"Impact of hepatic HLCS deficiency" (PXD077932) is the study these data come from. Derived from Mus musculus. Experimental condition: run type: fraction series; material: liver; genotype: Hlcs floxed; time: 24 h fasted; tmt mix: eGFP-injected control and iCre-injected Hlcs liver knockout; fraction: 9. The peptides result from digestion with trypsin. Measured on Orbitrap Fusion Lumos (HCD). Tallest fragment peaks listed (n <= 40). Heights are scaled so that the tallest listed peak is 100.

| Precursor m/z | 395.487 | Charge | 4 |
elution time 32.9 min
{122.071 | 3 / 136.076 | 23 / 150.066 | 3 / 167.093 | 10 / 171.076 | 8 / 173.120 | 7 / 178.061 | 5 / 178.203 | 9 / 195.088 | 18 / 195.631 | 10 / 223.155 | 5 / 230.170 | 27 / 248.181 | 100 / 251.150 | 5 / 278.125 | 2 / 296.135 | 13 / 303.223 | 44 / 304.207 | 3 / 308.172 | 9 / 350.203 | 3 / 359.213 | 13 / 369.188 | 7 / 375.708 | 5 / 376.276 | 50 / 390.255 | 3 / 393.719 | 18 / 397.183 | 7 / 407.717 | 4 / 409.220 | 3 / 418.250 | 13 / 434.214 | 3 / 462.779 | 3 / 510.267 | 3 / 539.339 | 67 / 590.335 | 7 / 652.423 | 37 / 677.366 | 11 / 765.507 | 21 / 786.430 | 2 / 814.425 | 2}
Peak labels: 376.276 -> y1 +K[+229.1629] | 539.339 -> y2 +Y | 652.423 -> y3 +I | 765.507 -> y4 +L | 418.250 -> b2 +[+229.1629]-ST | 677.366 -> b5 +TTG | 814.425 -> b6 +H | 407.717 -> b6^2 | 390.255 -> a2 | 786.430 -> a6 | 278.125 -> internal TGH-18 | 296.135 -> internal TGH | 308.172 -> internal GHL | 397.183 -> internal TTGH | 409.220 -> internal TGHL | 136.076 -> Imm-Y | 230.170 -> cleaved tag
Top hit: [+229.1629]-STTTGHLIYK[+229.1629]
Probability correct: 0.99
Mods: a TMT 6/10/11-plex tag on the N-terminus and a TMT 6/10/11-plex tag on K10
Monoisotopic mass: 1577.9183 Da
Matched intensity: 50%
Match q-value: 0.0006
Measured neutral mass: 1577.919 Da
Residues the ladder does not order: S1-T2, T3-G5